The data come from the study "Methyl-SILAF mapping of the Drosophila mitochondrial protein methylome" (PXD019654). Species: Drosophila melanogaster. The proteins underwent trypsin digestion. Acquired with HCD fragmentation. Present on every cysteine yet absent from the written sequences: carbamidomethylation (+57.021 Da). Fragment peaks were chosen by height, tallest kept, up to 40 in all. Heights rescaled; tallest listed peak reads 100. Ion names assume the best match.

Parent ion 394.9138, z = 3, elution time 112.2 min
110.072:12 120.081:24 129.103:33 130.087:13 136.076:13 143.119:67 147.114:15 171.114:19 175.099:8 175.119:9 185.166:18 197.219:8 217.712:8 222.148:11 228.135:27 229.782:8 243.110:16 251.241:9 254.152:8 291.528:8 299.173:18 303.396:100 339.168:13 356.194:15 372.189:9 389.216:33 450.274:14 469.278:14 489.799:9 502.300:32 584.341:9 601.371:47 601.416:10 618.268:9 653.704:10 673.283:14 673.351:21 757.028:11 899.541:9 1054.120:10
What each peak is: 147.114 is y1 +K; 389.216 is y3 +NQ; 502.300 is y4 +I; 601.371 is y5 +V; 899.541 is y8 +NAI; 450.274 is y8^2; 171.114 is b2 +GL; 469.278 is b5 +LNA; 129.103 is y1-18; 130.087 is y1-17; 372.189 is y3-17; 584.341 is y5-17; 143.119 is a2; 299.173 is internal LNA; 356.194 is internal INQ
Putative peptide: GLLNAIVINQK
Assignment confidence: secure, 99%
Modified residues: none; Elemental formula: C53H95N15O15; Calculated monoisotopic mass: 1181.7132 Da; Cleavages seen: 7 of 10; Protein's organism: Drosophila melanogaster; Observed mass: 1181.720 Da; Residues whose order the peaks leave open: G1-L2, N4-A5, N9-Q10